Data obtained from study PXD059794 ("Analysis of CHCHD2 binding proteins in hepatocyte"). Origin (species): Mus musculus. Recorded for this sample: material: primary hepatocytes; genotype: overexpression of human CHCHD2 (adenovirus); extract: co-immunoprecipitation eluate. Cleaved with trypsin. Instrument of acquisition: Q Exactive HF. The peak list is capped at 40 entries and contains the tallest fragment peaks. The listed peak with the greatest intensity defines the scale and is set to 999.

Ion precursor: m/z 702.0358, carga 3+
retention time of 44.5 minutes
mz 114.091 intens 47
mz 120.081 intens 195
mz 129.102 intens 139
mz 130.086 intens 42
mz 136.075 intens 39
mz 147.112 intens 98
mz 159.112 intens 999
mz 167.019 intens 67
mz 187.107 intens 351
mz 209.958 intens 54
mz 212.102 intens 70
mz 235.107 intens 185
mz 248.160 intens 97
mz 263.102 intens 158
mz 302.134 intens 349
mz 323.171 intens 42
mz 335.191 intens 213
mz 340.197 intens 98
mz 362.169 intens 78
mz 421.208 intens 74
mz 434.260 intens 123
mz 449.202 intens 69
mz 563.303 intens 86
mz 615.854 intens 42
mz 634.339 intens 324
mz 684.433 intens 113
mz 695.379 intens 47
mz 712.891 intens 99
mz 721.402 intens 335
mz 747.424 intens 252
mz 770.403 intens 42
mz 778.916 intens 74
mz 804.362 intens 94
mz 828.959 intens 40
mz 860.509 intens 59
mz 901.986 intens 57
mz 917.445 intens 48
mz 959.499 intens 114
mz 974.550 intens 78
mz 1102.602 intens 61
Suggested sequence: SVDFVDPNKQNLIAEVSTK (high, 99%)
Precursor error: +0.4 ppm; Share of listed intensity explained: 90%; Backbone bonds with an ion: 16 of 18; Protein's organism: Mus musculus; Precursor neutral mass: 2103.086 Da; Termini: one end was not made by the enzyme; Stretches of unproven order: S1-V2, P7-N8
Ions assigned: F immonium = 120.081 | y1-H2O = 129.102 | y1-NH3 = 130.086 | y1 = 147.112 | a2 = 159.112 | b2 = 187.107 | int. PN = 212.102 | int. DF-CO = 235.107 | y2 = 248.160 | int. DF = 263.102 | b3 = 302.134 | y3 = 335.191 | int. PNK = 340.197 | int. VDF = 362.169 | a4 = 421.208 | y4 = 434.260 | b4 = 449.202 | y5 = 563.303 | y11^2+ = 615.854 | y6 = 634.339 | int. PNKQNL = 695.379 | y13-NH3^2+ = 712.891 | y13^2+ = 721.402 | y7 = 747.424 | y14-NH3^2+ = 770.403 | y14^2+ = 778.916 | y8 = 860.509 | y16^2+ = 901.986 | y17^2+ = 959.499 | y9 = 974.550 | y10 = 1102.602